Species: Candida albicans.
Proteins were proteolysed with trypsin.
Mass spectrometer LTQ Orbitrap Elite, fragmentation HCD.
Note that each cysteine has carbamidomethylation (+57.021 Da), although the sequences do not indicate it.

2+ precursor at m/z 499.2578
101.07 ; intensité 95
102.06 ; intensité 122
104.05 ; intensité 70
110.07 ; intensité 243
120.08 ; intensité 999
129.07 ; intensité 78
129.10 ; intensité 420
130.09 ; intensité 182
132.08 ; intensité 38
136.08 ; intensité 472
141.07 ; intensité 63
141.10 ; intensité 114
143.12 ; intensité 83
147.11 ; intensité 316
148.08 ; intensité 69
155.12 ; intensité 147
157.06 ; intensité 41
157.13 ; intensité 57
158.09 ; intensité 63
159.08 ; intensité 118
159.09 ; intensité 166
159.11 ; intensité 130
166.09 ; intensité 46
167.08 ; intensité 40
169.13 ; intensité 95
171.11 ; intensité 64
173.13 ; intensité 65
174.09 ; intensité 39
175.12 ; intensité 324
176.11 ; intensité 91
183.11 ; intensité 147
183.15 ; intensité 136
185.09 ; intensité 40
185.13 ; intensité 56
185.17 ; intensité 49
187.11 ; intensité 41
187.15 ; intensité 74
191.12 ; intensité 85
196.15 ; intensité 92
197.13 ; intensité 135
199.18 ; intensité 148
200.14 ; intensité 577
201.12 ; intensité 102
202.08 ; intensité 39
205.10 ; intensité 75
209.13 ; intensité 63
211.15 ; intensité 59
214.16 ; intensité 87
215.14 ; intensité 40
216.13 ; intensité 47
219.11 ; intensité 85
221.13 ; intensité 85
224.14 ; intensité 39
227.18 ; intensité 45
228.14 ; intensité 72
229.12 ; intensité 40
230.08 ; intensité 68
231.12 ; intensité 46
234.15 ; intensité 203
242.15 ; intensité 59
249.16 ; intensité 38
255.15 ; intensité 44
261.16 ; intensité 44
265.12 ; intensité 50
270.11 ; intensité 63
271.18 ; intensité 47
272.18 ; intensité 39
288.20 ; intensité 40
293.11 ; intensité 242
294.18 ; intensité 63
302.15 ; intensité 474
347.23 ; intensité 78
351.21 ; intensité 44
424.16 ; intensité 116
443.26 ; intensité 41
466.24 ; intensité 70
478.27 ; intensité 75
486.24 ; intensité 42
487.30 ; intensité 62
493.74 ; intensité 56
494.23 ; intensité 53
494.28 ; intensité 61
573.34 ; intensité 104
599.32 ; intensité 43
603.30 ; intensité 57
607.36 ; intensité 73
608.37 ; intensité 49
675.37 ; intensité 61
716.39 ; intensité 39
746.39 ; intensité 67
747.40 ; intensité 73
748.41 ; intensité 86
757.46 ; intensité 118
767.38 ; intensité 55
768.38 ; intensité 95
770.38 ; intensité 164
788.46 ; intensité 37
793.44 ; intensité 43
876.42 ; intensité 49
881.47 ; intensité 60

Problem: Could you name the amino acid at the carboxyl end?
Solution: Lysine, symbol K.

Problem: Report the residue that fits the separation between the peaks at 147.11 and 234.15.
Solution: The gap comes to 87.04. The residue that fits is serine (S), residue mass 87.03.

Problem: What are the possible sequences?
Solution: NIYEMISK (confidence 98%)

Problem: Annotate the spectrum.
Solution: immonium E at 102.06, immonium M at 104.05, y1-H2O at 129.10, y1-NH3 at 130.09, immonium Y at 136.08, y1 at 147.11, a2 at 200.14, y2-H2O at 216.13, b2 at 228.14, y2 at 234.15, y3 at 347.23, internal YEM at 424.16, y4 at 478.27, y6 at 770.38

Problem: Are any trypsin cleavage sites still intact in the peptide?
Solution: The peptide contains none.

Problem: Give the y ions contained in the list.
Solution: y1, y2, y3, y4 and y6.

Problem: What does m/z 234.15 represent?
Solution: The signal at m/z 234.15 is annotated y2: the last 2 residues (SK), charge 1+.